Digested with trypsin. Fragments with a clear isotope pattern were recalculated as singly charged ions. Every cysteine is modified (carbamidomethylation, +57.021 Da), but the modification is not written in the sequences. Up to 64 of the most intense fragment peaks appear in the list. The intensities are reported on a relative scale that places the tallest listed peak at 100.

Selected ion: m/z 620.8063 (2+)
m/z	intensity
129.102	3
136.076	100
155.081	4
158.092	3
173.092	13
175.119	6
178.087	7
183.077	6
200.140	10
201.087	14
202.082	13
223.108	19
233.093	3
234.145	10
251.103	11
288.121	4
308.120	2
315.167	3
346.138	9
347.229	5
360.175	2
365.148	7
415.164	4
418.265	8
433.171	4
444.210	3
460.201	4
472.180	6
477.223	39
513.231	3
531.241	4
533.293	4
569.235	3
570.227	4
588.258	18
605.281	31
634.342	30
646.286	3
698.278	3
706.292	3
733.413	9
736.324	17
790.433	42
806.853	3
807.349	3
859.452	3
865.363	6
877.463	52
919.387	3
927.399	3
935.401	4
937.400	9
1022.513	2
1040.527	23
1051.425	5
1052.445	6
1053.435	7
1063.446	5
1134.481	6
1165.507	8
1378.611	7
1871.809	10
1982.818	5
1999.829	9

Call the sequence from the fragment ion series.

Precursor (2+) at m/z 620.8063: neutral mass 1239.598 Da.

y ladder, starting at 19.018 for water plus a proton, read from the C-terminus:
y2 234.145: +215.127 = possibly K + S
y3 347.229: +113.084 = L/I
y4 418.265: +71.036 = A
y5 533.293: +115.028 = D
y6 634.342: +101.049 = T
y7 733.413: +99.071 = V
y8 790.433: +57.020 = G
y9 877.463: +87.030 = S
y10 1040.527: +163.064 = Y
Step from the last y ion to MH+: 200.08 = possibly A + E

Reading, N- to C-terminus: <200.08>YSGVTDAL<215.127> (unresolved stretches are given as masses). I and L are not distinguished.

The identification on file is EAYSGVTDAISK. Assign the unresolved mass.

- EA: calculated 200.080, observed 200.08
- SK: calculated 215.127, observed 215.127
The peptide's calculated mass is 1239.598 Da.

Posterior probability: 99%
Fragment matches: 129.102 is y1-18, 136.076 is immonium Y, 173.092 is a2, 183.077 is b2-18, 201.087 is b2, 223.108 is internal-YS-28, 233.093 is internal-YS-18, 234.145 is y2, 251.103 is internal-YS, 288.121 is internal-TDA, 346.138 is b3-18, 347.229 is y3, 418.265 is y4, 433.171 is b4-18, 533.293 is y5, 634.342 is y6, 733.413 is y7, 790.433 is y8, 859.452 is y9-18, 877.463 is y9, 1022.513 is y10-18, 1040.527 is y10